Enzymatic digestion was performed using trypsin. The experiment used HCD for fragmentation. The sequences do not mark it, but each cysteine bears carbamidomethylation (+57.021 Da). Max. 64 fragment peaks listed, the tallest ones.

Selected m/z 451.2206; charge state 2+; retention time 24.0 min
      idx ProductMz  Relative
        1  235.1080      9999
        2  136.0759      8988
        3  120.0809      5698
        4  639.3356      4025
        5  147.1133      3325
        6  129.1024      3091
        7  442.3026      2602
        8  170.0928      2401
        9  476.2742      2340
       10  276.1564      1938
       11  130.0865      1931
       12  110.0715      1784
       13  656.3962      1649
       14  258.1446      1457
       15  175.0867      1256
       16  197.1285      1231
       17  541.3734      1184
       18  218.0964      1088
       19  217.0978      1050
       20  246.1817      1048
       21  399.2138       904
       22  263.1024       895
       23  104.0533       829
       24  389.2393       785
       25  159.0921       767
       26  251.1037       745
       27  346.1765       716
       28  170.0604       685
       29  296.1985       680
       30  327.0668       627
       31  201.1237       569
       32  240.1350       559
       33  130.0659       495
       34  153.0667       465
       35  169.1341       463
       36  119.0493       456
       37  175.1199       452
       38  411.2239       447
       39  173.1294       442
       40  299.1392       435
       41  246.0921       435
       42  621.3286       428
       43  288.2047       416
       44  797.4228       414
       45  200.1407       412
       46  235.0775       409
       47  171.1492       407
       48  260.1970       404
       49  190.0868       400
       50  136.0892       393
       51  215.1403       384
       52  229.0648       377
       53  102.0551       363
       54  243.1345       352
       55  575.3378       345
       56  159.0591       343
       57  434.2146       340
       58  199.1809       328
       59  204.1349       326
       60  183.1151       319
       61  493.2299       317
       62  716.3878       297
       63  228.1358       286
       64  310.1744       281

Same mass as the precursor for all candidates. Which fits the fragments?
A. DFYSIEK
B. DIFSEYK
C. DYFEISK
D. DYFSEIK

The answer is DFYSIEK, option A.

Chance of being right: 0.98
Peak labels:
- y1 +K, 147.1133
- y2 +E, 276.1564
- y3 +I, 389.2393
- y4 +S, 476.2742
- y5 +Y, 639.3356
- b2 +DF, 263.1024
- y1-H2O, 129.1024
- y1-NH3, 130.0865
- y2-H2O, 258.1446
- y5-H2O, 621.3286
- a2, 235.1080
- int. SI-CO, 173.1294
- int. SI-H2O, 183.1151
- int. SI, 201.1237
- int. IE-CO, 215.1403
- int. IE, 243.1345
- int. YS, 251.1037
- int. YSIE, 493.2299
- imm. E, 102.0551
- imm. F, 120.0809
- imm. Y, 136.0759